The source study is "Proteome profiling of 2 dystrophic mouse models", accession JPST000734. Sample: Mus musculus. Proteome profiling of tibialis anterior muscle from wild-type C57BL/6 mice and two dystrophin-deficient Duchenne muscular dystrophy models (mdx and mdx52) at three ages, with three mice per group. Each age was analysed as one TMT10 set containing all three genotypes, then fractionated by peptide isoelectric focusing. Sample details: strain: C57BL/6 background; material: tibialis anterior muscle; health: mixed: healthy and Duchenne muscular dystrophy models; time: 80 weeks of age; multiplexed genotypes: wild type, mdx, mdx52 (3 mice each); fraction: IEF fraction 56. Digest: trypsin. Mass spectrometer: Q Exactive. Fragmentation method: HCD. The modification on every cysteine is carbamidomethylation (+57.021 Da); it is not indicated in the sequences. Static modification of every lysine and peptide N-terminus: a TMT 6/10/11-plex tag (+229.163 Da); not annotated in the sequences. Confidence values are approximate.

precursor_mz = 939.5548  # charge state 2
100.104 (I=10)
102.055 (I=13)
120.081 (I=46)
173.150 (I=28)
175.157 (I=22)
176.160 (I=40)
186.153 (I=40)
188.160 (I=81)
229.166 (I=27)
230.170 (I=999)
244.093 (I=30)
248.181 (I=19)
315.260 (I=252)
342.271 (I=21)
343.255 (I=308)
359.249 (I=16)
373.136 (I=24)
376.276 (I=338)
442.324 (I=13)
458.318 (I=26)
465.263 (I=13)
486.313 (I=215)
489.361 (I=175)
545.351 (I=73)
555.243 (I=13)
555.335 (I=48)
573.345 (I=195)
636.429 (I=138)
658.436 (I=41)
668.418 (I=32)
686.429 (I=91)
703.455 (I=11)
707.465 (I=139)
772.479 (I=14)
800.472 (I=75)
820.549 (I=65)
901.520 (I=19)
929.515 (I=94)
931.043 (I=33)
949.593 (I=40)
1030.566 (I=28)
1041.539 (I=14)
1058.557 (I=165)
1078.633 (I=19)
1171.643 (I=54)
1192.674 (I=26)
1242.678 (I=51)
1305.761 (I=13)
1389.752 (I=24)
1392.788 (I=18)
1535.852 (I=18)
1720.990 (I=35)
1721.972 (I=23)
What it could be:
1. IE(+14.02)SLNEEIAFLK [fairly high]
Molecular formula: C81[13C]8H146N16[15N]2O25; Calculated monoisotopic mass: 1877.0916 Da; Precursor error: +1.9 ppm; Intensity explained: 91%; Bonds covered: 11 of 11; From protein: Desmin (Des, P31001); Species: Mus musculus; Precursor neutral mass: 1877.095 Da
Assigned peaks:
102.06	immonium E
120.08	immonium F
230.17	intact tag
244.09	NE internal
315.26	a1
343.26	b1
359.25	y1-NH3
373.14	NEE internal
376.28	y1
458.32	a2
486.31	b2
489.36	y2
545.35	a3
555.34	b3-H2O
573.35	b3
636.43	y3
658.44	a4
668.42	b4-H2O
686.43	b4
707.47	y4
772.48	a5
800.47	b5
820.55	y5
901.52	a6
929.52	b6
931.04	parent-NH3^2+
949.59	y6
1030.57	a7
1041.54	b7-NH3
1058.56	b7
1078.63	y7
1171.64	b8
1192.67	y8
1242.68	b9
1305.76	y9
1389.75	b10
1392.79	y10
1535.85	y11